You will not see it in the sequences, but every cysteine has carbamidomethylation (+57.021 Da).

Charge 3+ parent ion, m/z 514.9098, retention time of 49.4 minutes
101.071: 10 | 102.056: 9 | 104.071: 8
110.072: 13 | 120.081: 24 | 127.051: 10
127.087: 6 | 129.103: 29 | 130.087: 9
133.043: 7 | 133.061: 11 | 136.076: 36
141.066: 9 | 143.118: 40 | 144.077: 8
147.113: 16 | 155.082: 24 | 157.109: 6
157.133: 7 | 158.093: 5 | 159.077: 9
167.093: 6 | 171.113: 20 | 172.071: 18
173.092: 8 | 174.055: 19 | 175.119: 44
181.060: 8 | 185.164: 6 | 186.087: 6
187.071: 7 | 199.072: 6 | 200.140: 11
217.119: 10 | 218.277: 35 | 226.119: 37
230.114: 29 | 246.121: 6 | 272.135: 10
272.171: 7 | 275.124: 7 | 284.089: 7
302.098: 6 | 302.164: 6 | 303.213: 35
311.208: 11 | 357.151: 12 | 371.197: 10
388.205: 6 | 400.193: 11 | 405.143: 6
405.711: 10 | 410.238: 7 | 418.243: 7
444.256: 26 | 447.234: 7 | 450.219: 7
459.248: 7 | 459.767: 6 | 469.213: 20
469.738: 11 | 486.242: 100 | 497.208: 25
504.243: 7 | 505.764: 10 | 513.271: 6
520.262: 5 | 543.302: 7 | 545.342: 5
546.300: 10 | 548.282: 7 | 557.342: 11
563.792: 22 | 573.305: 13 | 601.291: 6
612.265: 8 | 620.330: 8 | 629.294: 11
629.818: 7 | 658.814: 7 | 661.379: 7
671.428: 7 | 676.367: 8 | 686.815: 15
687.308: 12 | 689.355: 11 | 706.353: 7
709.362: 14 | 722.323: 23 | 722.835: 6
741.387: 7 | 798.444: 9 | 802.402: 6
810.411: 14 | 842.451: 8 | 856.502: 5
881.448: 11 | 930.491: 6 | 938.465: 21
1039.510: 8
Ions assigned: 175.119 is y1 +R, 303.213 is y2 +K, 418.243 is y3 +D, 546.300 is y4 +Q, 709.362 is y5 +Y, 810.411 is y6 +T, 405.711 is y6++, 881.448 is y7 +A, 938.465 is y8 +G, 469.738 is y8++, 1039.510 is y9 +T, 520.262 is y9++, 629.294 is y10++ +W[+31.9898], 686.815 is y11++ +D, 722.323 is y12++ +A, 171.113 is b2 +VA, 157.109 is y1-H2O, 158.093 is y1-NH3, 143.118 is a2, 230.114 is int(TGA), 405.143 is int(ADW[+31.9898]), 101.071 is Imm-Q, 136.076 is Imm-Y
Ranked matches:
1. VADW[+31.9898]TGATYQDKR - 90%
Formula: C66H99N19O24; Precursor error: -2.2 ppm; Matched intensity: 30%; Cleavages seen: 12 of 12; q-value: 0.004; Protein: Eukaryotic translation initiation factor 3 subunit D (EIF3D, O15371); Position in protein: 42-54; Taxon: Homo sapiens; Observed mass: 1541.708 Da; Residues whose order the peaks leave open: none

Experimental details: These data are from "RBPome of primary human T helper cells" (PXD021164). Origin (species): Homo sapiens. The study maps RNA-binding proteins (the RBPome) of primary T helper cells by UV crosslinking followed by oligo-dT RNA interactome capture and orthogonal organic phase separation. This human RNA interactome capture subset compares UV-crosslinked with non-crosslinked CD4+ T cell blasts cultured under TH0 conditions from separate donors, plus one induced regulatory T cell sample. Recorded for this sample: material: CD4+ T helper cells (TH0 culture); treatment: UV crosslinking; extract: oligo-dT RNA interactome capture eluate, RNase treated. Enzymatic digestion was performed using trypsin. Fragment spectra were generated by HCD and measured on Q Exactive HF.